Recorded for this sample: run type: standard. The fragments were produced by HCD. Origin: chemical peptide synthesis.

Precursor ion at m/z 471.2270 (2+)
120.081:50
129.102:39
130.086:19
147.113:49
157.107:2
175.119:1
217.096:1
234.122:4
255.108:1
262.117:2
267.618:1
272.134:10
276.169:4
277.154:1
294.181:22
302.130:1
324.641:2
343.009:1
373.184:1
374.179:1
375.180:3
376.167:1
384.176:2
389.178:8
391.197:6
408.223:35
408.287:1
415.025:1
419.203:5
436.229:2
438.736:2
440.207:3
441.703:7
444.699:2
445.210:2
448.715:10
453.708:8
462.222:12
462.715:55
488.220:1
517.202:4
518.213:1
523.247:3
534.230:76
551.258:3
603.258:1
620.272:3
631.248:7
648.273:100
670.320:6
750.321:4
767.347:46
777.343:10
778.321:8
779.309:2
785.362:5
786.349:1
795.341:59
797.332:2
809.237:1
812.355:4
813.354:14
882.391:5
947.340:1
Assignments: 147.113 [y1], 294.181 [y2], 408.223 [y3], 523.247 [y4], 670.320 [y5], 272.134 [b2], 419.203 [b3], 534.230 [b4], 267.618 [b4 2+], 648.273 [b5], 324.641 [b5 2+], 795.341 [b6], 129.102 [y1-H2O], 130.086 [y1-NH3], 276.169 [y2-H2O], 277.154 [y2-NH3], 391.197 [y3-NH3], 255.108 [b2-NH3], 517.202 [b4-NH3], 631.248 [b5-NH3], 778.321 [b6-NH3], 767.347 [a6], 462.222 [prec-H2O 2+], 462.715 [prec-NH3 2+], 234.122 [int NF-CO], 262.117 [int NF], 120.081 [Imm-F]
Shortlist:
* RDFDNFK	0.98
Theoretical neutral mass: 940.4403 Da
Precursor mass error: -0.9 ppm
Bond coverage: 5 of 6